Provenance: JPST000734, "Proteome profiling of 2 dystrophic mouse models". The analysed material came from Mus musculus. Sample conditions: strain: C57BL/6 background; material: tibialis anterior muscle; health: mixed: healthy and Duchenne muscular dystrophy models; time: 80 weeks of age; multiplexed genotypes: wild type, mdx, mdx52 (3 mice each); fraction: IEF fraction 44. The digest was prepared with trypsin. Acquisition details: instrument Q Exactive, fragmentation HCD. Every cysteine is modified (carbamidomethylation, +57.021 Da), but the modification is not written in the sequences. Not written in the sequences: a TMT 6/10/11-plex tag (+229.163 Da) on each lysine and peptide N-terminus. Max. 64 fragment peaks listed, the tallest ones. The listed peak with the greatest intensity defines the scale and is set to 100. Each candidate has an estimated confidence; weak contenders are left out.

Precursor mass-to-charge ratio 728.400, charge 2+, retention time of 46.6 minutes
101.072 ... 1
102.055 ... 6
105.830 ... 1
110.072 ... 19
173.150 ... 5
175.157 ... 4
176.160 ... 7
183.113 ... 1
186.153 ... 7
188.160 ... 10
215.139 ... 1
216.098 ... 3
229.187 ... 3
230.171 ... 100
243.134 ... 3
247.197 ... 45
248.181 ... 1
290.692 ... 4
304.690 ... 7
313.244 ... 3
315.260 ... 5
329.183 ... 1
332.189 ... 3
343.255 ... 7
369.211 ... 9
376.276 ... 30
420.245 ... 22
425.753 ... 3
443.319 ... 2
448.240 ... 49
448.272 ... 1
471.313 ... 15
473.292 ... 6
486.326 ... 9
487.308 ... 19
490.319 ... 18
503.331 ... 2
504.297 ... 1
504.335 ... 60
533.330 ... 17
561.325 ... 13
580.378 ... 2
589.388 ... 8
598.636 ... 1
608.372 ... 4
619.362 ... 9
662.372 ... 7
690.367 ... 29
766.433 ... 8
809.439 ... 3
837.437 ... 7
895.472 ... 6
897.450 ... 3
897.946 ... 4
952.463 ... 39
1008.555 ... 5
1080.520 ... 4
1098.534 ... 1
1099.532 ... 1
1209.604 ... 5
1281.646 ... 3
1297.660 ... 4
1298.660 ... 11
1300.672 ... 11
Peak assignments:
  376.276 y1
  504.335 y2
  619.362 y3
  766.433 y4
  895.472 y5
  1008.555 y6
  448.240 b1
  561.325 b2
  690.367 b3
  837.437 b4
  952.463 b5
  1080.520 b6
  486.326 y2-H2O
  487.308 y2-NH3
  420.245 a1
  533.330 a2
  662.372 a3
  809.439 a4
  215.139 int(LE-CO)
  243.134 int(LE)
  101.072 imm(Q)
  102.055 imm(E)
  230.171 tag ion
Interpretation: W(+31.99)LEFDQK
Confidence in the match: probable
Mods: dioxidation on W1 | Calculated monoisotopic mass: 1454.7811 Da | Cleavages seen: 6 of 6 | Source protein: Kelch-like protein 31 (Klhl31, Q8BWA5) | Protein positions: 240-246 | Measured neutral mass: 1454.785 Da | Residues the ladder does not order: none